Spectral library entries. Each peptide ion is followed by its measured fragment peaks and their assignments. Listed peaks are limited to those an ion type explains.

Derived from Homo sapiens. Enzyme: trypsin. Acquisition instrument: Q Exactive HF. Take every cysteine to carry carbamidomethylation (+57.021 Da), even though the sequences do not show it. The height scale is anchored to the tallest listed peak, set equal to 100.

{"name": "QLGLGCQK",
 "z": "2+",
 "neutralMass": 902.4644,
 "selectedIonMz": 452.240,
 "ms2": [[101.071, 18, "a1"], [129.103, 23, "y1-H2O"], [130.087, 11, "y1-NH3"], [133.043, 6, "imm(C(cam))"], [143.118, 27, "int. LG-CO"], [147.113, 11, "y1"], [171.113, 3, "int. LG"], [214.155, 38, "a2"], [218.060, 11, "int. GC"], [224.141, 15, "b2-H2O"], [225.123, 16, "b2-NH3"], [257.161, 10, "y2-H2O"], [258.145, 24, "y2-NH3"], [275.172, 12, "y2"], [281.162, 4, "b3-H2O"], [289.097, 3, "int. CQ"], [299.173, 4, "b3"], [303.159, 2, "y5^2+"], [346.122, 3, "int. GCQ"], [394.246, 5, "b4-H2O"], [395.234, 3, "b4-NH3"], [435.206, 10, "y3"], [443.235, 39, "prec-H2O^2+"], [475.201, 11, "y4-NH3"], [492.224, 100, "y4"], [605.306, 11, "y5"], [611.302, 4, "b6-H2O"], [645.304, 4, "y6-NH3"], [662.331, 78, "y6"]]}
Certainty: 99%

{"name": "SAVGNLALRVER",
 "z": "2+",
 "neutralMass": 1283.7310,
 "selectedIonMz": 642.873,
 "ms2": [[131.081, 23, "a2"], [159.076, 30, "b2"], [175.119, 100, "y1"], [258.145, 6, "b3"], [304.162, 6, "y2"], [403.227, 10, "y3"], [514.305, 7, "y9^2+"], [542.301, 6, "b6"], [563.834, 7, "y10^2+"], [633.860, 8, "prec-H2O^2+"], [634.362, 10, "prec-NH3^2+"], [655.385, 7, "y5-NH3"], [726.426, 23, "b8"], [1010.569, 37, "y9-NH3"], [1082.626, 8, "a11"], [1110.625, 22, "b11"]]}
Certainty: 99%